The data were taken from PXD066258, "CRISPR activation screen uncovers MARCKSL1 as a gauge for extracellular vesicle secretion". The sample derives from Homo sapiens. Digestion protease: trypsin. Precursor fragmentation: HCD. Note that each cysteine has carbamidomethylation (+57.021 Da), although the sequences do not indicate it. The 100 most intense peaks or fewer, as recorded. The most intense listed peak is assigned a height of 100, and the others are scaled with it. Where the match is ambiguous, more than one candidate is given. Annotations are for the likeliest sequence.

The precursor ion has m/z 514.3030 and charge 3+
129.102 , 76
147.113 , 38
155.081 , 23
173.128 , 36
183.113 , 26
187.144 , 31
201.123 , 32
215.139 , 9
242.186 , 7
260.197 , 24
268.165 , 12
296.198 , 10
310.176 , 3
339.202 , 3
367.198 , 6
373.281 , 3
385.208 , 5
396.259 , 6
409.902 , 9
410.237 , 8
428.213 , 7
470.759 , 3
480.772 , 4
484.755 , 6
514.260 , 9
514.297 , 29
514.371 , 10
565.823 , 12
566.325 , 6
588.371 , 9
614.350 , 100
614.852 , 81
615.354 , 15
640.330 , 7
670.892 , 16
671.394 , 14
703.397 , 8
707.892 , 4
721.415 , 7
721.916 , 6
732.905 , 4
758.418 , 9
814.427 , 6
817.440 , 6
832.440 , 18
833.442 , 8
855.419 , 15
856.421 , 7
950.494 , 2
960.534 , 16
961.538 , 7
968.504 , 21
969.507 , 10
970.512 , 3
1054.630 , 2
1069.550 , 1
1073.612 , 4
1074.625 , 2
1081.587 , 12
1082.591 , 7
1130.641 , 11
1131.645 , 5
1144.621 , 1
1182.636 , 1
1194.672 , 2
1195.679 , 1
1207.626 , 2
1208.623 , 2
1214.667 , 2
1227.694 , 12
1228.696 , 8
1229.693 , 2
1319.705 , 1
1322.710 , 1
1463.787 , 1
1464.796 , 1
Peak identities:
| m/z | ion |
|---|---|
| 147.113 | y1 |
| 260.197 | y2 |
| 373.281 | y3 |
| 187.144 | y3^2 |
| 588.371 | y5 |
| 703.397 | y6 |
| 832.440 | y7 |
| 960.534 | y8 |
| 480.772 | y8^2 |
| 1073.612 | y9 |
| 1130.641 | y10 |
| 565.823 | y10^2 |
| 1227.694 | y11 |
| 614.350 | y11^2 |
| 409.902 | y11^3 |
| 670.892 | y12^2 |
| 721.415 | y13^2 |
| 201.123 | b2 |
| 129.102 | y1-18 |
| 242.186 | y2-18 |
| 814.427 | y7-18 |
| 183.113 | b2-18 |
| 296.198 | b3-18 |
| 173.128 | a2 |
| 155.081 | int(PG) |
| 215.139 | int(TL) |
| 268.165 | int(LPG) |
| 396.259 | int(PGLK) |
| 640.330 | int(PGLKED) |
| 410.237 | y11^3 isotope |
| 566.325 | y10^2 isotope |
| 614.852 | y11^2 isotope |
| 615.354 | y11^2 2nd isotope |
| 671.394 | y12^2 isotope |
| 721.916 | y13^2 isotope |
| 833.442 | y7 isotope |
| 961.538 | y8 isotope |
| 1074.625 | y9 isotope |
| 1131.645 | y10 isotope |
| 1228.696 | y11 isotope |
| 1229.693 | y11 2nd isotope |
Best candidate: VTLPGLKEDSQILK
Est. probability: 99%
Next best: none
Modifications: none
Chemical formula: C69H121N17O22
Monoisotopic mass: 1539.8872 Da
Precursor mass error: -0.0 ppm
Explained intensity: 79%
Backbone bonds with an ion: 12 of 13
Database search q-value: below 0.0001
Protein: Structural maintenance of chromosomes flexible hinge domain-containing protein 1 (SMCHD1, A6NHR9)
Residues: 906-919
Organism: Homo sapiens
Observed mass: 1539.887 Da
Residues the ladder does not order: S10-Q11